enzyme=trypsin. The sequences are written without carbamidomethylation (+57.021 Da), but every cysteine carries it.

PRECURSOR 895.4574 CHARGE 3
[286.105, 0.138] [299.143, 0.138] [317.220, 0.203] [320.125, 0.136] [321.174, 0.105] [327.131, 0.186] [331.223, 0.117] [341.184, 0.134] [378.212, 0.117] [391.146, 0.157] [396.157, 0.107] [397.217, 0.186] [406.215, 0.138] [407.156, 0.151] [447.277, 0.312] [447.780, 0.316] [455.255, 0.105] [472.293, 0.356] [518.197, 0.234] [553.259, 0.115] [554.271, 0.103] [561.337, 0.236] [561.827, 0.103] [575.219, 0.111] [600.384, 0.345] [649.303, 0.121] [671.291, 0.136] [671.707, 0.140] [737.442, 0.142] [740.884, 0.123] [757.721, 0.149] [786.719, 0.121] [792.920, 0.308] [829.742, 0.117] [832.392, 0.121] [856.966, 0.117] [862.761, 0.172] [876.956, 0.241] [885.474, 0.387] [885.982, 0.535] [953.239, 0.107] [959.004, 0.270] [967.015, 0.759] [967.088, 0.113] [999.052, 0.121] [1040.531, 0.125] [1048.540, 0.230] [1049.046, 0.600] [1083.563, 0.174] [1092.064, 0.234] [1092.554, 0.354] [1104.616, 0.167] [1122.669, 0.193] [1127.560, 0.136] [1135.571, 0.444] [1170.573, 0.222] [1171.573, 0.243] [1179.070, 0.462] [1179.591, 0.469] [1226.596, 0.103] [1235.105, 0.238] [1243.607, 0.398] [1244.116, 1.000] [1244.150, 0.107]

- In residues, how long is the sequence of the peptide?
  23 residues.

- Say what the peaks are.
  472.293 (y4) | 600.384 (y5) | 447.277 (y7++) | 561.337 (y9++) | 792.920 (y13++) | 856.966 (y14++) | 885.474 (y15++) | 967.015 (y16++) | 1048.540 (y17++) | 1092.064 (y18++) | 1135.571 (y19++) | 1179.070 (y20++) | 1243.607 (y21++) | 455.255 (y4-NH3) | 1104.616 (y9-NH3) | 876.956 (y15-NH3++) | 1170.573 (y20-NH3++) | 1235.105 (y21-NH3++) | 391.146 (int. ESSS) | 407.156 (int. YQD) | 447.780 (y7++ isotope) | 885.982 (y15++ isotope) | 1244.116 (y21++ isotope)

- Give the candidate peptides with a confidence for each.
  VVESSSYYGKGYQDVEHRKPSIR (99%)

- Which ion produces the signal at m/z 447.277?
  m/z 447.277 is identified as y7++, representing the last 7 residues (HRKPSIR), charge 2+.

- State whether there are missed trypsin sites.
  2: after K10 and R18.

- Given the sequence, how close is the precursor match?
  The m/z calculates to 895.4524, so the error is +5.6 ppm.